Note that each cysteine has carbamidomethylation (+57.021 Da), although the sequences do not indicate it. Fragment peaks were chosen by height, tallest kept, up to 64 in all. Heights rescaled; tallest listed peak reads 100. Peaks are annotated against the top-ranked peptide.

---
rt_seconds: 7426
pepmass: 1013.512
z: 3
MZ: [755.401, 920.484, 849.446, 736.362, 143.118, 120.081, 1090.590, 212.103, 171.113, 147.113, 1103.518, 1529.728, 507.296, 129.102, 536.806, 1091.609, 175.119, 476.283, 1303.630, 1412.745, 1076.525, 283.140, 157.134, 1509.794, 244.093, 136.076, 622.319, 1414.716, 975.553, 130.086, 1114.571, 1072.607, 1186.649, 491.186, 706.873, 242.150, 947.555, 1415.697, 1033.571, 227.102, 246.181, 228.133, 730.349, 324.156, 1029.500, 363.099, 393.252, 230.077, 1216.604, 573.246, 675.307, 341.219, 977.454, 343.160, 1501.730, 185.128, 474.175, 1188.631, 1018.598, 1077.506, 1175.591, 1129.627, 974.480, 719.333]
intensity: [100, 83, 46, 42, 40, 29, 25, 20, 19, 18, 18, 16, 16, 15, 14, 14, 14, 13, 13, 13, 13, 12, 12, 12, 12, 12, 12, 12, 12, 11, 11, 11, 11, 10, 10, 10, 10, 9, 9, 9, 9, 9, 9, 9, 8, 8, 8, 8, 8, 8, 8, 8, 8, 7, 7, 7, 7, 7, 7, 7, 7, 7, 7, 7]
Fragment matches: y1 +R = 175.12 | y8 = 975.55 | y9 +P = 1072.61 | y9++ = 536.81 | y10 +G = 1129.63 | y11 +G = 1186.65 | y13 +PE = 1412.75 | y13++ = 706.87 | y14 +P = 1509.79 | y14++ = 755.40 | b6 = 730.35 | b8 +PF = 974.48 | b9 +E = 1103.52 | b10 +L = 1216.60 | b11 +S = 1303.63 | b13 +PE = 1529.73 | b5-H2O++ = 283.14 | a13 = 1501.73 | GGP internal = 212.10 | EGG internal = 244.09 | PEP internal = 324.16 | imm(F) = 120.08
Possible sequences:
- DPVRDFPFELSPEPPEGGPPGPWILHR: high
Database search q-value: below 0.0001
Organism: Mus musculus
Residues the ladder does not order: D1-F6, P7-F8, P12-E13, P15-E16, P20-H26
Likely also present: GILGYTEDQVVSCDFNSNSHSSTFDAGAGIALNDNFVK (4+, m/z 1013.21): y1 = 147.11 | b2 = 171.11 | y2 = 246.18 | b4 = 341.22 | y3 = 393.25 | y4 = 507.30 | y5 = 622.32 | y6 = 736.36 | y7 = 849.45 | y8 = 920.48 | b9 = 977.45 | y9 = 1033.57 | b10 = 1076.53 | y10 = 1090.59 | b11 = 1175.59

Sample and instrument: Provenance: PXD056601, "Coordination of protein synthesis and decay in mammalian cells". Sample organism: Mus musculus. The peptides result from digestion with trypsin. Spectra were acquired by HCD fragmentation; the instrument was Orbitrap Exploris 480.